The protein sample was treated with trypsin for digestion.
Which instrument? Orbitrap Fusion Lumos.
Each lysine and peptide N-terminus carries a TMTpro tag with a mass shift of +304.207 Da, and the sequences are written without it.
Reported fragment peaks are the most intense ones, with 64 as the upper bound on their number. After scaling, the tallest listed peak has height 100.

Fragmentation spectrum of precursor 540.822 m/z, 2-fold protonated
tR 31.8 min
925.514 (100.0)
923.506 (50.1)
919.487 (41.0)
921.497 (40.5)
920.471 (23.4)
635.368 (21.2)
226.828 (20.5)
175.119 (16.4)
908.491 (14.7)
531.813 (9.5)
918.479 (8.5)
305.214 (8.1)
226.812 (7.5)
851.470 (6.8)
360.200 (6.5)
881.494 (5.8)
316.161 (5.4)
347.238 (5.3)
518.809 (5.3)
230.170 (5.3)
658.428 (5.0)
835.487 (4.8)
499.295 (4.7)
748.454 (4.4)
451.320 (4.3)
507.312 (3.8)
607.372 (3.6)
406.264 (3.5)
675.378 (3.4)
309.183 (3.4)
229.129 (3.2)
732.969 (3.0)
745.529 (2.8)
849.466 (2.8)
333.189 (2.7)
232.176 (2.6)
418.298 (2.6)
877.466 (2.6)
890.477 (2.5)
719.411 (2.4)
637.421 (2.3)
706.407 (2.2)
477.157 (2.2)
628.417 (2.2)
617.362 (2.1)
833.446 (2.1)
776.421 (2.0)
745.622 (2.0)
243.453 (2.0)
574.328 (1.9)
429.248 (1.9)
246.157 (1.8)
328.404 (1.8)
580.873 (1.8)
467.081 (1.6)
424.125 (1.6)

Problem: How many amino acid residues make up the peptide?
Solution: The peptide has 7 residues.

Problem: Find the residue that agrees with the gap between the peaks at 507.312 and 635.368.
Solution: A difference of 128.056 is observed; it matches glutamine (Q), residue mass 128.059.

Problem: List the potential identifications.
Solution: TTQISAR
Match confidence: 0.99

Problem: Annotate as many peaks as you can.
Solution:
y1: 175.119
y2: 246.157
y3: 333.189
y5: 574.328
y6: 675.378
b1: 406.264
b2: 507.312
b3: 635.368
b4: 748.454
b5: 835.487
y2-NH3: 229.129
y3-NH3: 316.161
y4-NH3: 429.248
b3-H2O: 617.362
a3: 607.372
parent-H2O++: 531.813
cleaved tag: 305.214

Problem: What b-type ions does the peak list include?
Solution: b1, b2, b3, b4 and b5.

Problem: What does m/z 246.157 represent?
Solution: m/z 246.157 is assigned as y2, that is, the last 2 residues (AR), charge 1+.

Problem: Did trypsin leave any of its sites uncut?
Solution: No missed cleavages.